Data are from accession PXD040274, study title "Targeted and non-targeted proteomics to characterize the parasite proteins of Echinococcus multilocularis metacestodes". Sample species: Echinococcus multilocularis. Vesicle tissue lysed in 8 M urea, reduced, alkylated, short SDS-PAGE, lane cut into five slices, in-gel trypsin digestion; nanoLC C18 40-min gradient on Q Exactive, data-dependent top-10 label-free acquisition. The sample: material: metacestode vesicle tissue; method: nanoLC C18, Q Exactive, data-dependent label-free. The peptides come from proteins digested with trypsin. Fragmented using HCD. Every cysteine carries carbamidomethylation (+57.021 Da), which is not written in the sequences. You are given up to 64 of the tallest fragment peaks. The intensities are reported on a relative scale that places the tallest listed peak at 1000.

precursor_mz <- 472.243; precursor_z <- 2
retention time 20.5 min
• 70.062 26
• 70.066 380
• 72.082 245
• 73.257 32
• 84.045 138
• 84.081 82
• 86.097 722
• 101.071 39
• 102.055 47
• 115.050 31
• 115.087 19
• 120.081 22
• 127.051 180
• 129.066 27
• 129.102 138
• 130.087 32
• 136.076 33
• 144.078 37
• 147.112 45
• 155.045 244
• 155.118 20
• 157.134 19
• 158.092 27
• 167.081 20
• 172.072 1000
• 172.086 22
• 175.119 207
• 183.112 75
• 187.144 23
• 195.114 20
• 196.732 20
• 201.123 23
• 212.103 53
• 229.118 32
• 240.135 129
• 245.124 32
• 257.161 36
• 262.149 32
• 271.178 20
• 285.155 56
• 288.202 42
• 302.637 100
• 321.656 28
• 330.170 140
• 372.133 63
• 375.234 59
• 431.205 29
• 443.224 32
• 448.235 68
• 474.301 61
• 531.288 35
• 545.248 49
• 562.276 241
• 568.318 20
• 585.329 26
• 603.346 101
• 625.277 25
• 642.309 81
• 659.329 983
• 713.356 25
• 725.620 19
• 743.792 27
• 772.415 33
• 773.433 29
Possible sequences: {"GNLPNCLR": 0.99}
Calculated mass: 942.4705 Da | Matched intensity: 68% | Bonds covered: 6 of 7 | Neutral mass: 942.471 Da
Peak annotations: b2 = 172.072, y5 = 659.329, imm(L/I) = 86.097, imm(P) = 70.066, b2-NH3 = 155.045, y4 = 562.276, y1 = 175.119, y5 2+ = 330.170, y5-NH3 = 642.309, y3 = 448.235, internal PNC = 372.133, b3 = 285.155, internal PN = 212.103, y4-NH3 = 545.248, y2 = 288.202, a2 = 144.078, a3 = 257.161, y6 = 772.415, y3-NH3 = 431.205, y5-NH3 2+ = 321.656, y1-NH3 = 158.092, y2-NH3 = 271.178